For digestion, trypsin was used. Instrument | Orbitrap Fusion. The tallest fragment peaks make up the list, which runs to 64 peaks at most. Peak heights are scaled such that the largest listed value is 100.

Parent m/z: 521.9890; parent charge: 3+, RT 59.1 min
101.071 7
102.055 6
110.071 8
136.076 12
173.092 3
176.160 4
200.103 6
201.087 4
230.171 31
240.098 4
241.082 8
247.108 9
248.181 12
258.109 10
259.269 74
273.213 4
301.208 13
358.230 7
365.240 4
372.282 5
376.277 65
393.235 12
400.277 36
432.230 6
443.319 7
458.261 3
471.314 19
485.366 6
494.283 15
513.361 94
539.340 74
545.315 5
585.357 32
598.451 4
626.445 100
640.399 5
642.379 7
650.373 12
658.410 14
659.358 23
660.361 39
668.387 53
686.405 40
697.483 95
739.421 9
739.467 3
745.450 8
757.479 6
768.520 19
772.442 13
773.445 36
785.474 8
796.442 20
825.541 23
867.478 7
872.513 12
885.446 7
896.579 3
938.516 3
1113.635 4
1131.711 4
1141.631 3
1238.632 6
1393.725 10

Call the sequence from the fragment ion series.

The precursor sits at m/z 521.9890 with charge 3+, so the neutral mass is 1562.945 Da.

Starting from water plus a proton (19.018), the y series reads from the C-terminus:
y1 376.277: +357.259 = K(+229.16)
y2 539.340: +163.063 = Y
y3 668.387: +129.047 = E
y4 739.421: +71.034 = A
y5 796.442: +57.021 = G
y6 867.478: +71.036 = A
y7 938.516: +71.038 = A
The last y ion falls 625.44 short of MH+, which corresponds to residues left unassigned

Start at 1.007 (a proton) and follow the b series from the N-terminus:
b1 301.208: +300.201 = A with the terminal +229.16
b2 400.277: +99.069 = V
b3 513.361: +113.084 = L/I
b4 626.445: +113.084 = L/I
b5 697.483: +71.038 = A
b6 768.520: +71.037 = A
b7 825.541: +57.021 = G
b8 896.579: +71.038 = A
Beyond the last b ion, up to the whole peptide (MH+, less water): 649.36 = residues left unassigned

Matched peptide: [+229.1629]-AVIIAAGAEYK[+229.1629]. Calculated mass: 1562.944 Da. Telling L from I takes more than these masses.

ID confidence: near certain
Fragment ions: 626.445 b4, 697.483 b5, 513.361 b3, 539.340 y2, 376.277 y1, 668.387 y3, 400.277 b2, 230.171 cleaved tag, 825.541 b7, 796.442 y5, 768.520 b6, 301.208 b1, 650.373 y3-H2O, 136.076 Y immonium, 258.109 GAE internal, 739.421 y4, 867.478 y6, 485.366 a3, 200.103 AAG internal, 102.055 E immonium, 372.282 a2, 240.098 GAE-H2O internal, 598.451 a4, 201.087 AE internal, 273.213 a1, 173.092 AE-CO internal, 896.579 b8, 938.516 y7